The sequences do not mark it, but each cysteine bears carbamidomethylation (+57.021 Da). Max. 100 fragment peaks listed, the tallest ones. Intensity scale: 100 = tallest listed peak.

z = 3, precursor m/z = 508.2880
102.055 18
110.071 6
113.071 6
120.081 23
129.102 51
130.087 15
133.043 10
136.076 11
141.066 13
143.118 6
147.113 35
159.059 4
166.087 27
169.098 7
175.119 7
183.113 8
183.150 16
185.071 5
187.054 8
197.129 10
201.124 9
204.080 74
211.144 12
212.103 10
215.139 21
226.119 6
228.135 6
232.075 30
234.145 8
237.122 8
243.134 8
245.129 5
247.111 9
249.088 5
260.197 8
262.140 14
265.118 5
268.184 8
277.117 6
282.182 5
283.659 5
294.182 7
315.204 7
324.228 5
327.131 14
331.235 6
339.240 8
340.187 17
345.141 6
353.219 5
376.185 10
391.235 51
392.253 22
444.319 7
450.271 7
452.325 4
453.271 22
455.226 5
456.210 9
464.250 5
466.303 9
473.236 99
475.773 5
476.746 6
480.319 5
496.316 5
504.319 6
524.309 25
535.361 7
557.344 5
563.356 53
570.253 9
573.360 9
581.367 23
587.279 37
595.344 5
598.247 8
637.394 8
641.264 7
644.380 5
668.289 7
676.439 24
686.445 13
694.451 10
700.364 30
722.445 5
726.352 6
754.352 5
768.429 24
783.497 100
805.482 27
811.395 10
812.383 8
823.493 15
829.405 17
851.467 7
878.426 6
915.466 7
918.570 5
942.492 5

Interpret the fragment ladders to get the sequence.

From precursor m/z 508.2880 and charge 3+, the neutral mass comes to 1521.842 Da.

The y-ion series, read from the C-terminus, with a start of 19.018 (water plus a proton):
y1 147.113: +128.095 = K
y2 262.140: +115.027 = possibly D
y3 376.185: +114.045 = N
y4 473.236: +97.051 = P
y5 587.279: +114.043 = N
y6 700.364: +113.085 = L/I
y7 829.405: +129.041 = E
y8 942.492: +113.087 = L/I
The gap from the last y ion to the whole peptide (MH+) is 580.36, which corresponds to a gap, not read here

The b series goes from the N-terminus, and its starting value is a proton (1.007):
b2 243.134: +242.127 = a gap, perhaps E + L/I, or K + N
b ion 581.367: +338.233 = a gap, not read here
b ion 694.451: +113.084 = L/I
b ion 823.493: +129.042 = E

What the steps support is [242.127 Da][338.233 Da]LELNPN[115.027 Da]K; they leave the rest open. Mass does not tell L from I, so L stands for either.

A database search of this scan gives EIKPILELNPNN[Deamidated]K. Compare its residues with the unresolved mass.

242.127 = EI (calculated 242.127)
338.233 = KPI (calculated 338.232)
115.027 = N[Deamidated] (calculated 115.027)
Total: 1521.840 Da calculated, 1521.842 Da from the precursor.

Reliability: almost certain, 98%
What each peak is: 102.055 (a(1)), 129.102 (y(1)-H2O), 130.087 (y(1)-NH3), 147.113 (y(1)), 215.139 (a(2)), 237.122 (y(4)^2), 243.134 (b(2)), 262.140 (y(2)), 282.182 (b(5)-H2O^2), 324.228 (PIL internal), 327.131 (PNN[Deamidated] internal), 339.240 (IKP internal), 353.219 (b(3)-H2O), 376.185 (y(3)), 450.271 (b(4)-H2O), 452.325 (IKPI internal), 453.271 (PILE internal), 455.226 (y(4)-H2O), 456.210 (y(4)-NH3), 473.236 (y(4)), 563.356 (b(5)-H2O), 570.253 (y(5)-NH3), 581.367 (b(5)), 587.279 (y(5)), 676.439 (b(6)-H2O), 694.451 (b(6)), 700.364 (y(6)), 805.482 (b(7)-H2O), 811.395 (y(7)-H2O), 812.383 (y(7)-NH3), 823.493 (b(7)), 829.405 (y(7)), 918.570 (b(8)-H2O), 942.492 (y(8))